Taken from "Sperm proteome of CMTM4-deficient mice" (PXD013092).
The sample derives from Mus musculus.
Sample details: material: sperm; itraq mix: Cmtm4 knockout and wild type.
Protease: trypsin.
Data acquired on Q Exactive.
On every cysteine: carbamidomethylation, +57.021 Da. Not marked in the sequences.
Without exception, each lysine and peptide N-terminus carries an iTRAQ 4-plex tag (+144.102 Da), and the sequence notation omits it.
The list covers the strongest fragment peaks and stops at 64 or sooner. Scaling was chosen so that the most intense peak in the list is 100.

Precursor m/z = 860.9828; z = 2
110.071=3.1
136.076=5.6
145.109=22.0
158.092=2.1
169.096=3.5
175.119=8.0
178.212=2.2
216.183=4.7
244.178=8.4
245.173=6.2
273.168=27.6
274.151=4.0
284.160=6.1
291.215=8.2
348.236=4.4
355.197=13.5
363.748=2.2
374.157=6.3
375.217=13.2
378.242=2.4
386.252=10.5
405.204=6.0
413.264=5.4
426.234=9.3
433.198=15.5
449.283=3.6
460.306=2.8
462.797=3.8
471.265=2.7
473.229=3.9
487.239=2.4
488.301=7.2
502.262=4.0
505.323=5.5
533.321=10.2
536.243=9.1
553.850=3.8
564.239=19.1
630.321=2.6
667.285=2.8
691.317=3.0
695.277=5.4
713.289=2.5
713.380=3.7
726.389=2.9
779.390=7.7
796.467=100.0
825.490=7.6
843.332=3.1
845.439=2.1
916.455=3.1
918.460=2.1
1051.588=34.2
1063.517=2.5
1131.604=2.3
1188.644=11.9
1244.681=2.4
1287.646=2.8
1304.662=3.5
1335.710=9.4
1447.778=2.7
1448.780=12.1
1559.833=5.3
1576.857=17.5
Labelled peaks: y1 +K 291.215, y2 +G 348.236, y3 +T 449.283, y8 1051.588, y9 +H 1188.644, y10 +F 1335.710, b1 +Q 273.168, b2 +L 386.252, b3 +F 533.321, b6 +HPE(na) 918.460, a1 245.173, a3 505.323, imm H 110.071, whole tag 145.109
Best candidate: QLFHPEQLITGK plus a sodium ion in place of a proton (+21.982 Da), site not determined
Assignment confidence: very likely, 90%